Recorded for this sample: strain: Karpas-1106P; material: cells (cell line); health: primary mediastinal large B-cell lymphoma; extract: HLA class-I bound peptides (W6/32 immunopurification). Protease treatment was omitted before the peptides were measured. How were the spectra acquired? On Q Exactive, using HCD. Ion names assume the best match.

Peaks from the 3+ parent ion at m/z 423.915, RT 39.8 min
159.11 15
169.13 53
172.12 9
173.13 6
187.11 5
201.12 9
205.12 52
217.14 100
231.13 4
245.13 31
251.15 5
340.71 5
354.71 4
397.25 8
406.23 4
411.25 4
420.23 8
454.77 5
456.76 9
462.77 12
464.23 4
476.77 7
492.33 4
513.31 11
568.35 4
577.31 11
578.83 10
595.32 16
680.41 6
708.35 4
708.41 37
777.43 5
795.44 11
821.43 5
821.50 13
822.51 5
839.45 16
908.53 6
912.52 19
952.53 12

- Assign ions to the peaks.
  205.12 [y2 +SV], 568.35 [y5 +HLI], 912.52 [y8 +SEK], 456.76 [y8²⁺], 513.31 [y9²⁺ +L], 578.83 [y10²⁺ +M], 245.13 [b2 +IM], 839.45 [b7], 420.23 [b7²⁺], 952.53 [b8 +L], 476.77 [b8²⁺], 187.11 [y2-H2O], 217.14 [a2], 173.13 [internal-LS-CO], 201.12 [internal-LS], 251.15 [internal-HL], 492.33 [internal-KHLI]

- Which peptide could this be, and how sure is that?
  IMLSEKHLISV
Assignment confidence: 0.99

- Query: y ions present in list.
  y2, y5, y8, y9 and y10.